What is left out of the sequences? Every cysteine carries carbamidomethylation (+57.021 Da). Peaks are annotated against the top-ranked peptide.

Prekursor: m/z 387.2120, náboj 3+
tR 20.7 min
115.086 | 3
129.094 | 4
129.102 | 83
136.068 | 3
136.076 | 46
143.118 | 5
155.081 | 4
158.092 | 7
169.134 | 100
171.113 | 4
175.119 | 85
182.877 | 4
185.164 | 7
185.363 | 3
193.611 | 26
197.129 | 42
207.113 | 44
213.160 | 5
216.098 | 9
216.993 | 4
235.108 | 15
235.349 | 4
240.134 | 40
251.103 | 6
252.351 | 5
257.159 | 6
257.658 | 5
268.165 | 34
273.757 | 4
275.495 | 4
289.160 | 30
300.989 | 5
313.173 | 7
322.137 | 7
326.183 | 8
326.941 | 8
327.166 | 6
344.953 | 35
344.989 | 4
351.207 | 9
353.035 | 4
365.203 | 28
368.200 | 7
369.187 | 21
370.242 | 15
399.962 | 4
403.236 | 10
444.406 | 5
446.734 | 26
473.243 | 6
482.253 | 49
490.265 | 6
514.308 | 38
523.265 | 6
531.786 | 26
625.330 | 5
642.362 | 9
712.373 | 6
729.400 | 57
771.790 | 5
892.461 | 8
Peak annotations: 175.119 is y1, 289.160 is y3, 193.611 is y4++, 514.308 is y5, 257.658 is y5++, 642.362 is y6, 729.400 is y7, 365.203 is y7++, 892.461 is y8, 446.734 is y8++, 482.253 is y9++, 531.786 is y10++, 197.129 is b2, 268.165 is b3, 158.092 is y1-NH3, 369.187 is y4-NH3, 313.173 is y6-NH3++, 712.373 is y7-NH3, 473.243 is y9-H2O++, 169.134 is a2, 143.118 is VA-CO internal, 155.081 is PG internal, 171.113 is VA internal, 207.113 is AY-CO internal, 216.098 is SQ internal, 235.108 is AY internal, 251.103 is YS internal, 257.159 is QK internal, 322.137 is AYS internal, 136.076 is immonium Y
Hits: {"PVAYSQKPGGR": "99%"}
Molecular formula: C51H82N16O15
Monoisotopic mass: 1158.6146 Da
Mass error: -0.3 ppm
Explained intensity: 71%
Source protein: Glycosylated lysosomal membrane protein (GLMP, Q8WWB7)
Protein's organism: Homo sapiens

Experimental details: The sample originates from Homo sapiens. The enzyme used for digestion was trypsin. MS2 fragmentation method: HCD.